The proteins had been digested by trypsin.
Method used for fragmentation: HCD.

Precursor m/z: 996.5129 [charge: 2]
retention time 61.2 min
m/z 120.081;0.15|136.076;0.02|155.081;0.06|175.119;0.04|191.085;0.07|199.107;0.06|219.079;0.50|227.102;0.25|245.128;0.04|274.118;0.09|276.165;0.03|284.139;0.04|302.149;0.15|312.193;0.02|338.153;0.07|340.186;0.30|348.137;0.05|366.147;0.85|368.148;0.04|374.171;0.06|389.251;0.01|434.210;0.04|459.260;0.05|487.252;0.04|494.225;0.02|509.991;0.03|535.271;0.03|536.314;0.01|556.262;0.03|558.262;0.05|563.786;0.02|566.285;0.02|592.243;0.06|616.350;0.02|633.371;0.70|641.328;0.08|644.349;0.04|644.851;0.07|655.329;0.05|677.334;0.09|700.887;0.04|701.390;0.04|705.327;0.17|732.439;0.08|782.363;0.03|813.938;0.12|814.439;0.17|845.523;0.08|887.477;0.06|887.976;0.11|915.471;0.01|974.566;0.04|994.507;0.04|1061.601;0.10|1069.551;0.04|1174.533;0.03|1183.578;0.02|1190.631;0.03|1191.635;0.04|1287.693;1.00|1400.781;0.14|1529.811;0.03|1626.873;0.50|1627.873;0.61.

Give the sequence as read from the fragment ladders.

Taking the precursor at m/z 996.5129 with its charge of 2+, we get a neutral mass of 1991.011 Da.

y series | from C-terminus | start H2O + H+ (19.018):
y1 175.119: +156.101 = R
y2 276.165: +101.046 = T
y3 389.251: +113.086 = L/I
y4 536.314: +147.063 = F
y5 633.371: +97.057 = P
y6 732.439: +99.068 = V
y7 845.523: +113.084 = L/I
y8 974.566: +129.043 = E
y9 1061.601: +87.035 = S
y10 1190.631: +129.030 = E
y11 1287.693: +97.062 = P
y12 1400.781: +113.088 = L/I
y13 1529.811: +129.030 = E
y14 1626.873: +97.062 = P
Final y -> MH+: 365.15 = unidentified residues

b series from the N-terminal end, starting value H+ (1.007):
b2 219.079: +218.072 = maybe A + M(+15.99), or M + S; order not shown
b3 366.147: +147.068 = F
b5 592.243: +226.096 = maybe E + P; order not shown
b6 705.327: +113.084 = L/I

What the steps support is [218.072]FPELPESELVPFLTR; they leave the rest open. L is written for L/I.

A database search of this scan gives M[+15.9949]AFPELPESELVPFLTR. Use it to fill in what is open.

M[+15.9949]A accounts for the 218.072 gap (calc. 218.073).
Whole peptide: calculated 1991.007 Da, measured 1991.011.

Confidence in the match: 0.99
Annotation: {"y1": 175.119, "y2": 276.165, "y3": 389.251, "y4": 536.314, "y5": 633.371, "y6": 732.439, "y7": 845.523, "y8": 974.566, "y9": 1061.601, "y10": 1190.631, "y11": 1287.693, "y11^2": 644.349, "y12": 1400.781, "y12^2": 700.887, "y13": 1529.811, "y14": 1626.873, "y14^2": 813.938, "y15^2": 887.477, "b2": 219.079, "b3": 366.147, "b5": 592.243, "b6": 705.327, "y5-NH3": 616.350, "b2-CH4SO": 155.081, "b3-CH4SO": 302.149, "b3-H2O": 348.137, "b6-CH4SO": 641.328, "a2": 191.085, "a3": 338.153, "a6": 677.334, "internal PE-CO": 199.107, "internal PE": 227.102, "internal FP": 245.128, "internal PEL": 340.186, "internal FPE": 374.171, "internal PFLT": 459.260, "internal FPEL": 487.252, "internal PESEL": 556.262, "internal PELPE": 566.285, "internal PESELV": 655.329, "imm F": 120.081, "y11^2 iso1": 644.851, "y12^2 iso1": 701.390, "y14^2 iso1": 814.439, "y15^2 iso1": 887.976, "y10 iso1": 1191.635, "y14 iso1": 1627.873}